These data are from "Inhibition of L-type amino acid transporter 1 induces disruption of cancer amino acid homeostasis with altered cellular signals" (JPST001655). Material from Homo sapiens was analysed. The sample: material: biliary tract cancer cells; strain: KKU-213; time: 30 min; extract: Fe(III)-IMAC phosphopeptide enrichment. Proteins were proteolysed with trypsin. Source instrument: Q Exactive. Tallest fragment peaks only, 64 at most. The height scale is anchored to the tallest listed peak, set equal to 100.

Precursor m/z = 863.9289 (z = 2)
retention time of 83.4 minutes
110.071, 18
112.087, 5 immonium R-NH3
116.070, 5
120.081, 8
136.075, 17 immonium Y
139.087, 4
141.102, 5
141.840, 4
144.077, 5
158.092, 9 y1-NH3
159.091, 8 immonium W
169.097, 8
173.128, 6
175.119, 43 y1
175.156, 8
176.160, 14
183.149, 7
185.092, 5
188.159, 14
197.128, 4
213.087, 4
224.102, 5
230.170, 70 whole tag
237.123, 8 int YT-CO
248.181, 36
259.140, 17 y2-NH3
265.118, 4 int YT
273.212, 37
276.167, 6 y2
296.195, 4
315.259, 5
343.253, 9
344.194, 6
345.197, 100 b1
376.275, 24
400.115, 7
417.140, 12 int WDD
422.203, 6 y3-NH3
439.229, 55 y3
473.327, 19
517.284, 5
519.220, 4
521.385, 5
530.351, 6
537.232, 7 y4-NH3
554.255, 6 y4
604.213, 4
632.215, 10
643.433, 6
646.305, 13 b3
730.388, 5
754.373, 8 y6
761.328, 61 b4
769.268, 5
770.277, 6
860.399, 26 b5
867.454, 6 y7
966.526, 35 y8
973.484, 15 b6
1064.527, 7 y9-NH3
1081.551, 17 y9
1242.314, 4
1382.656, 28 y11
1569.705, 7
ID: [TMT6plex]-N[Deamidated]WDDVLTVDYTR, probability 99%
Modified residues: a TMT 6/10/11-plex tag on the N-terminus and deamidation on N1 | Calculated mass: 1725.8413 Da | Matched intensity: 64% | Cleavages seen: 9 of 11 | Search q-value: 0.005 | Protein match: Protein flightless-1 homolog (FLII, Q13045) | Neutral mass: 1725.843 Da